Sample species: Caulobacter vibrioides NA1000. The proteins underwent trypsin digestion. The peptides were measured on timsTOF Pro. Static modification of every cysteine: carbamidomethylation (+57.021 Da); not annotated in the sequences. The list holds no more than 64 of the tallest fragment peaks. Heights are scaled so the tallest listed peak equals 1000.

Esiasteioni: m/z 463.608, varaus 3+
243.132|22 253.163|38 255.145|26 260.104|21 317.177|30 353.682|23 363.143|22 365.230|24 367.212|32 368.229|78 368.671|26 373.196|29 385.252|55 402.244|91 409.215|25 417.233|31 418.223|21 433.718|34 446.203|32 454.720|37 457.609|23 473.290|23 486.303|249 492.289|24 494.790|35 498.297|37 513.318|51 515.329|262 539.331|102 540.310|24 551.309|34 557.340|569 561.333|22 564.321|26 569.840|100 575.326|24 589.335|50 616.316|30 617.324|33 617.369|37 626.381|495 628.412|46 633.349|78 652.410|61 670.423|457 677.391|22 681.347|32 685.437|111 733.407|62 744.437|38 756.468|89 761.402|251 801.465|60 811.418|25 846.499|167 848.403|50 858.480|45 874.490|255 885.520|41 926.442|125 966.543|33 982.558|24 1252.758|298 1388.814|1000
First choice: HLRPEAGLLNLR (high)
Calculated mass: 1387.8048 Da
Matched intensity: 56%
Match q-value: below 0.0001
Protein match: 3-isopropylmalate dehydrogenase (leuB, Q9ABN3)
Organism: Caulobacter vibrioides
Observed mass: 1387.802 Da
Fragment matches:
243.132|22 [n/a] 253.163|38 [n/a] 255.145|26 [n/a] 260.104|21 [n/a] 317.177|30 [b5++] 353.682|23 [n/a] 363.143|22 [n/a] 365.230|24 [n/a] 367.212|32 [n/a] 368.229|78 [n/a] 368.671|26 [n/a] 373.196|29 [n/a] 385.252|55 [n/a] 402.244|91 [y3+] 409.215|25 [n/a] 417.233|31 [n/a] 418.223|21 [n/a] 433.718|34 [n/a] 446.203|32 [n/a] 454.720|37 [n/a] 457.609|23 [precursor-H2O+++] 473.290|23 [n/a] 486.303|249 [b4-H2O+] 492.289|24 [n/a] 494.790|35 [n/a] 498.297|37 [y4-NH3+] 513.318|51 [n/a] 515.329|262 [y4+] 539.331|102 [n/a] 540.310|24 [n/a] 551.309|34 [b10++] 557.340|569 [n/a] 561.333|22 [y10-NH3++] 564.321|26 [n/a] 569.840|100 [y10++] 575.326|24 [n/a] 589.335|50 [n/a] 616.316|30 [b5-NH3+] 617.324|33 [n/a] 617.369|37 [y11-H2O++] 626.381|495 [y11++] 628.412|46 [y5+] 633.349|78 [b5+] 652.410|61 [n/a] 670.423|457 [n/a] 677.391|22 [n/a] 681.347|32 [n/a] 685.437|111 [y6+] 733.407|62 [a7+] 744.437|38 [n/a] 756.468|89 [y7+] 761.402|251 [b7+] 801.465|60 [n/a] 811.418|25 [n/a] 846.499|167 [a8+] 848.403|50 [n/a] 858.480|45 [n/a] 874.490|255 [b8+] 885.520|41 [y8+] 926.442|125 [n/a] 966.543|33 [n/a] 982.558|24 [y9+] 1252.758|298 [n/a] 1388.814|1000 [precursor+]